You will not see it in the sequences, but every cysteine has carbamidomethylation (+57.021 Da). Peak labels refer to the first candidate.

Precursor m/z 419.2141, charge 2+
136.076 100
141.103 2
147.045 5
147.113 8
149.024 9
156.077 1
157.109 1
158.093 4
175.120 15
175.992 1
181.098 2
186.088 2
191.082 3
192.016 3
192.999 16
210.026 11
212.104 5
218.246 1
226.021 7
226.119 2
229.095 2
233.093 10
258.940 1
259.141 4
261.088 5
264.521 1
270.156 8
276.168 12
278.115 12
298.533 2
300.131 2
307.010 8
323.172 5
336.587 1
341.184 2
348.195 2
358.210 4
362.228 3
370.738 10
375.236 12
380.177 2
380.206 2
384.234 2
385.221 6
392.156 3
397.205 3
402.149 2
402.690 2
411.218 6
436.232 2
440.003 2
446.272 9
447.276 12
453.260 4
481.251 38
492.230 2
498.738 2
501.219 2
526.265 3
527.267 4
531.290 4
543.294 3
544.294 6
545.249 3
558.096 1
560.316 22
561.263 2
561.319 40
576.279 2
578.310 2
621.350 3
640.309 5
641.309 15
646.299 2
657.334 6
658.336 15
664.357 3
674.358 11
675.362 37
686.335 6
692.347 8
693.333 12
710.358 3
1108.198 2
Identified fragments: 136.076 -> immonium Y, 560.316 -> y5, 175.120 -> y1, 278.115 -> b2, 375.236 -> y3, 276.168 -> y2, 674.358 -> y6, 446.272 -> y4, 657.334 -> y6-NH3, 261.088 -> b2-NH3, 358.210 -> y3-NH3, 158.093 -> y1-NH3, 259.141 -> y2-NH3, 543.294 -> y5-NH3, 392.156 -> b3, 300.131 -> internal NNA, 157.109 -> y1-H2O
Candidate: YNNAVTR (99%)
Modified residues: none
Chemical formula: C35H56N12O12
Theoretical neutral mass: 836.4141 Da
Precursor mass error: -0.5 ppm
Share of listed intensity explained: 36%
Cleavages seen: 6 of 6
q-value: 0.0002
Protein's organism: Chlamydomonas reinhardtii
Neutral mass: 836.414 Da
Residues the ladder does not order: none

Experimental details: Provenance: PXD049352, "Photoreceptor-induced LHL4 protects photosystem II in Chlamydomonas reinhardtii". Taxon: Chlamydomonas reinhardtii. The protease here was trypsin. Mass spectrometer: Orbitrap Exploris 480.